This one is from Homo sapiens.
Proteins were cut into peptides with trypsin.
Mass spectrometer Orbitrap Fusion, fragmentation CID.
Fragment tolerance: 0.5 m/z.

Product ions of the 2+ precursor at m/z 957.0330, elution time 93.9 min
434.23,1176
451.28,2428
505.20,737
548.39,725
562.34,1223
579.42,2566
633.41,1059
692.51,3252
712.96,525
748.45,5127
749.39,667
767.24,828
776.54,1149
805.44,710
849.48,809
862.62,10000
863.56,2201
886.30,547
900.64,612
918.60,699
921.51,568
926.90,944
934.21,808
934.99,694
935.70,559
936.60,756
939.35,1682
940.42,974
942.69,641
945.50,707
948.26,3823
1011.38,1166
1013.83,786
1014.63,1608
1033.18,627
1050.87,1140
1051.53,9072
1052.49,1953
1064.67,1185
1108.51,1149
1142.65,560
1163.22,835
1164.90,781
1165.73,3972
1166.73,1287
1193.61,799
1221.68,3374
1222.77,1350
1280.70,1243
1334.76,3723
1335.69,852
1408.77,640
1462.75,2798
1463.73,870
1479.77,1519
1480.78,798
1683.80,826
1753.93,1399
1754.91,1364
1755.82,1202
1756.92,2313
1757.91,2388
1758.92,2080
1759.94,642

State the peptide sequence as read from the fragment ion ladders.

With m/z 957.0330 and charge 2+, the precursor has a neutral mass of 1912.051 Da.

The y ions, taken from the C-terminus, build up from water plus a proton (19.018):
y1 451.28: +432.26 = K(+304.21)
y2 579.42: +128.14 = Q
y3 692.51: +113.09 = L/I
y4 805.44: +112.93 = L/I
y5 862.62: +57.18 = G
y7 1064.67: +202.05 = a gap, perhaps A + M, or D + S, or T + T
y8 1165.73: +101.06 = T
y9 1280.70: +114.97 = D
y10 1408.77: +128.07 = Q
y11 1479.77: +71.00 = A
From the last y ion up to MH+: 433.29 = E with the terminal +304.21

b ions in order from the N-terminus, measured from a proton (1.007):
b1 434.23: +433.22 = E with the terminal +304.21
b2 505.20: +70.97 = A
b3 633.41: +128.21 = Q
b4 748.45: +115.04 = D
b5 849.48: +101.03 = T
b6 936.60: +87.12 = S
b7 1051.53: +114.93 = D
b8 1108.51: +56.98 = G
b9 1221.68: +113.17 = L/I
b10 1334.76: +113.08 = L/I
b11 1462.75: +127.99 = Q
From the last b ion up to MH+ less water: 432.30 = K(+304.21)

So the match is (tmtpro)-EAQDTSDGIIQK(tmtpro), and its mass works out to 1912.040 Da. The masses do not tell L from I, so that choice is not read from the ladders.

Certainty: 99%
Fragment annotation: b1 at 434.23, y1 at 451.28, b2 at 505.20, y2-NH3 at 562.34, y2 at 579.42, b3 at 633.41, y3 at 692.51, b4 at 748.45, b4 iso1 at 749.39, y4 at 805.44, b5 at 849.48, y5 at 862.62, y5 iso1 at 863.56, b6-H2O at 918.60, b6 at 936.60, precursor-H2O^2 at 948.26, b7 at 1051.53, b7 iso1 at 1052.49, y7 at 1064.67, b8 at 1108.51, y8 at 1165.73, y8 iso1 at 1166.73, a9 at 1193.61, b9 at 1221.68, b9 iso1 at 1222.77, y9 at 1280.70, b10 at 1334.76, b10 iso1 at 1335.69, y10 at 1408.77, b11 at 1462.75, b11 iso1 at 1463.73, y11 at 1479.77, y11 iso1 at 1480.78